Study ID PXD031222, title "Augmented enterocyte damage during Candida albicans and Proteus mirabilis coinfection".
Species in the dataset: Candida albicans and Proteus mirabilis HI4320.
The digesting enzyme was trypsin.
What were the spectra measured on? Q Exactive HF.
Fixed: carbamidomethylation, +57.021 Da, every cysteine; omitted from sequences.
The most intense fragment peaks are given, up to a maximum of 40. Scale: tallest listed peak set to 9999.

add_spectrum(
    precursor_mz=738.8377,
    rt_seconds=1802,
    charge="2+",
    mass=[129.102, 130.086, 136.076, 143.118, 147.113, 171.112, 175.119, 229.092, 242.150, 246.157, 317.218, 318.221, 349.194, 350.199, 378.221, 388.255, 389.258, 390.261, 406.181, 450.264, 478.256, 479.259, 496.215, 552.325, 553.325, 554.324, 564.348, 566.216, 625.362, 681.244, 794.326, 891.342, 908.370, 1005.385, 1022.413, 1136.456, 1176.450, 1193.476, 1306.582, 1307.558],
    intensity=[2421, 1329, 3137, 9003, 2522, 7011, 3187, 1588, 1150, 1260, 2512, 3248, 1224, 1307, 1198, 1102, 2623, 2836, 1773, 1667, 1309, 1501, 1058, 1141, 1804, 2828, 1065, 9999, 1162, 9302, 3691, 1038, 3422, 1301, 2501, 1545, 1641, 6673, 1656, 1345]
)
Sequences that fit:
  AVIGNNNIDCCAR [near certain, 99%]
Mods: only the fixed ones
Precursor error: -0.1 ppm
Share of listed intensity explained: 58%
Cleavages seen: 10 of 12
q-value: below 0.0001
Precursor neutral mass: 1475.661 Da
Peak identities: y1 (175.119); y2 (246.157); y4 (566.216); y5 (681.244); y6 (794.326); y7 (908.370); y8 (1022.413); y9 (1136.456); y10 (1193.476); b2 (171.112); y7-NH3 (891.342); y8-NH3 (1005.385); y10-NH3 (1176.450); a2 (143.118); internal NN (229.092)